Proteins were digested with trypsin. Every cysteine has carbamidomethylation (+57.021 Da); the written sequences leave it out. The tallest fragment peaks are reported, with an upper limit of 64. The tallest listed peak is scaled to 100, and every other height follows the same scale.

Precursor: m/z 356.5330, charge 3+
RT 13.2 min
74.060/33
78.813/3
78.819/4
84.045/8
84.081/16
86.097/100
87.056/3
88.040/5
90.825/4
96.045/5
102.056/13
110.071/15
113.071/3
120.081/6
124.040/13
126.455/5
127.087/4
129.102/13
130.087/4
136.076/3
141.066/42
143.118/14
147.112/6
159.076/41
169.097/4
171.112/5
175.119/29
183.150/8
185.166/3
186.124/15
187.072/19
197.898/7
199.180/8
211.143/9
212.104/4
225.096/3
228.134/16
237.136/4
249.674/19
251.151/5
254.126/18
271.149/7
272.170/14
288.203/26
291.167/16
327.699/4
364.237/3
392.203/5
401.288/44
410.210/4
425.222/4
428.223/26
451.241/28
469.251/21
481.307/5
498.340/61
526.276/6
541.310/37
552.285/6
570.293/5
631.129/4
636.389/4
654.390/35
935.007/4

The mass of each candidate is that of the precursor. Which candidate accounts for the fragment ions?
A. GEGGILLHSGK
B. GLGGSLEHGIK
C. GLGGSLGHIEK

Best fit: A
The number of matched b and y ions is 8 for A, 4 for B and 4 for C.

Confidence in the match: very strong, 99%
Peak annotations:
mz,ion
86.097,imm. L/I
159.076,a(2)
541.310,y(5)
654.390,y(6)
74.060,y(1)^2
428.223,y(4)
187.072,b(2)
228.134,GGI internal
84.081,imm. K-NH3
291.167,y(3)
110.071,imm. H
186.124,y(2)-H2O
129.102,y(1)-H2O
102.056,imm. E
84.045,imm. E-H2O
147.112,y(1)
410.210,y(4)-H2O
130.087,y(1)-NH3
636.389,y(6)-H2O
327.699,y(6)^2